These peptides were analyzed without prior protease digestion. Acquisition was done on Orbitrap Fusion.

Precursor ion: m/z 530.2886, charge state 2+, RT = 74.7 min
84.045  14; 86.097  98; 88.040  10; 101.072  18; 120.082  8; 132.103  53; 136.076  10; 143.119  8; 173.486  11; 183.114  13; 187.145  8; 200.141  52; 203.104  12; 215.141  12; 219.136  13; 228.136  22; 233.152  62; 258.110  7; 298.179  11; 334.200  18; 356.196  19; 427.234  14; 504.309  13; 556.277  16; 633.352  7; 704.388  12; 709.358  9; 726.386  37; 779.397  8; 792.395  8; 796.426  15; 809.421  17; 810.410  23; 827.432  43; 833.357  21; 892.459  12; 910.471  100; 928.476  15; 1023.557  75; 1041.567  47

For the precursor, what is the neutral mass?
With 1.00728 as the proton mass, (m/z − 1.00728) × 2 = 1058.563 Da.

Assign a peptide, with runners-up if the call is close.
NLQAEGLTTL
Confidence: 99%

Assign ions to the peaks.
  84.045 Imm-E-H2O
  86.097 Imm-L/I
  101.072 Imm-Q
  132.103 y1
  200.141 a2
  203.104 int(TT)
  215.141 y2-H2O
  228.136 b2
  233.152 y2
  258.110 int(AEG)
  334.200 y3
  356.196 b3
  427.234 b4
  504.309 y5
  556.277 b5
  633.352 y6
  704.388 y7
  709.358 b7-NH3
  726.386 b7
  809.421 b8-H2O
  810.410 b8-NH3
  827.432 b8
  910.471 b9-H2O
  928.476 b9